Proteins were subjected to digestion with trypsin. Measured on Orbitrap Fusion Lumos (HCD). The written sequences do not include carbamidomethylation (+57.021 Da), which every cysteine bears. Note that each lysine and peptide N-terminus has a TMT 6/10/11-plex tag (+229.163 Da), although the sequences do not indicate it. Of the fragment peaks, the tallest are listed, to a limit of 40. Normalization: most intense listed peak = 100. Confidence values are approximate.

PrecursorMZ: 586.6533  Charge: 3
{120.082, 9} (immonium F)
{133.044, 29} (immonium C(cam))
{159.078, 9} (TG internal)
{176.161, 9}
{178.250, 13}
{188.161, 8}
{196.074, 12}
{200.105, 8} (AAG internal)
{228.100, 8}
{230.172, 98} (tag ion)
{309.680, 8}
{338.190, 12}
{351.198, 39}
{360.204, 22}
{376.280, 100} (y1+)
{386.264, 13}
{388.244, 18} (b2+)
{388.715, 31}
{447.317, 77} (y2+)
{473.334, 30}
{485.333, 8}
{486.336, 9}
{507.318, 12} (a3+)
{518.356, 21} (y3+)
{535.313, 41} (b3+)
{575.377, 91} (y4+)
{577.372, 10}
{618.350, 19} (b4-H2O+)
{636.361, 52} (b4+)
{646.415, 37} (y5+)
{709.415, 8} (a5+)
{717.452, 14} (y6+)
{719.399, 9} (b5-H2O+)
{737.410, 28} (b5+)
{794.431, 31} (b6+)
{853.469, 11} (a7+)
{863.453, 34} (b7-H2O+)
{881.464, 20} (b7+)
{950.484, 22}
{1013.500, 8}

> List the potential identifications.
TGFTTGSCAAGAAK, probability 99%

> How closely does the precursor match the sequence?
The calculated m/z equals 586.6467; accordingly, the error equals +11.2 ppm.

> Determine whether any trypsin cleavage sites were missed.
No, none.

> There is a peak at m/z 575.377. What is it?
The ion observed at m/z 575.377 is y4+. It represents the last 4 residues (GAAK), charge 1+.